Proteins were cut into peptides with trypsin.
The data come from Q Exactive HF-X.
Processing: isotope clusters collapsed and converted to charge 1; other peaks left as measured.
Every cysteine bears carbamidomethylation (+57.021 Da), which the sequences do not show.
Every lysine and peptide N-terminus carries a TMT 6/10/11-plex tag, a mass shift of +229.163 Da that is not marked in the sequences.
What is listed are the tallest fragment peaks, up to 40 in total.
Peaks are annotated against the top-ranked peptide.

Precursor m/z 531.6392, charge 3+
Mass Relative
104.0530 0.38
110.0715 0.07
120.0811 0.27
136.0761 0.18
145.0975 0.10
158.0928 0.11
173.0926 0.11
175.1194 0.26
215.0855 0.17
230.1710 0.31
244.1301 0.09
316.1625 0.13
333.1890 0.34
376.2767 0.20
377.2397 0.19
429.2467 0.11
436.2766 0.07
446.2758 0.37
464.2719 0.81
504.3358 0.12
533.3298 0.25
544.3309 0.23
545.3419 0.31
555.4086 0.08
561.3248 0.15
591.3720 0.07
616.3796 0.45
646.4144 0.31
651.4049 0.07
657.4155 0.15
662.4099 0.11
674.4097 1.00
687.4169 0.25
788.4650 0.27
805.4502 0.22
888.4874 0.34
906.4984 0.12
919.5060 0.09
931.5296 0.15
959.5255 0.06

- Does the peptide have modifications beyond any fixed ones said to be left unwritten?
  Negative.

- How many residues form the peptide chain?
  Number of residues: 13.

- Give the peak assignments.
  y1 +R 175.1194, y3 +GT 333.1890, y4 +L 446.2758, y5 +V 545.3419, y6 +A 616.3796, y7 +A 687.4169, y8 +T 788.4650, y9 +M 919.5060, b1 +F 377.2397, b2 +S 464.2719, b3 +P 561.3248, b4 +L 674.4097, b5 +M 805.4502, b6 +T 906.4984, y1-NH3 158.0928, y3-NH3 316.1625, y4-NH3 429.2467, b6-H2O 888.4874, b7-H2O 959.5255, a2 436.2766, a3 533.3298, a4 646.4144, int TA-CO 145.0975, int TA 173.0926, int TAA 244.1301, imm. M 104.0530, imm. F 120.0811, cleaved tag 230.1710

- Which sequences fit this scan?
    FSPLMTAAVLGTR (secure)

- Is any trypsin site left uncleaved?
  The peptide contains none.